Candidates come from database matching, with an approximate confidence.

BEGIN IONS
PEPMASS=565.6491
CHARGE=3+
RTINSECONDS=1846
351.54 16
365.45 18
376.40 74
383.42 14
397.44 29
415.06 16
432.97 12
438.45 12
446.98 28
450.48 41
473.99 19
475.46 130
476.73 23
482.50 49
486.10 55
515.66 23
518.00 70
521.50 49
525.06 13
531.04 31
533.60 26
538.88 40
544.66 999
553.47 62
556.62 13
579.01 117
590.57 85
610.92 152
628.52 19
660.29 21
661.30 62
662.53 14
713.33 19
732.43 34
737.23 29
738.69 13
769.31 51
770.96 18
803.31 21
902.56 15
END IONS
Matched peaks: 376.40 = y1+, 397.44 = b4++, 446.98 = b5++, 475.46 = y2+, 482.50 = b6++, 518.00 = b7++, 544.66 = b8-H2O++, 553.47 = b8++, 590.57 = y3+, 610.92 = b9++, 660.29 = b10++, 732.43 = y5+
Best match: [+229.1629]-RMM[+15.9949]EVAAADVK[+229.1629]
Probability correct: 0.50
Competing matches: [+229.1629]-RM[+15.9949]MEVAAADVK[+229.1629], probability 0.50
Protein: Cytosolic non-specific dipeptidase (CNDP2, Q96KP4)
Position in protein: 43-53
Taxon: Homo sapiens
Observed mass: 1693.925 Da

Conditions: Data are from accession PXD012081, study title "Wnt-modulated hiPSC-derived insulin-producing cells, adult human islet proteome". The sample was sourced from Homo sapiens. Recorded for this sample: run type: fraction series; material: hiPSC-derived pancreatic endocrine cells and adult pancreatic islets (mixed in TMT pool); extract: basic pH reversed-phase peptide fraction. The sample was digested using trypsin. Acquired on Orbitrap Fusion with CID. The fragment scans are low resolution (about ±0.5 m/z).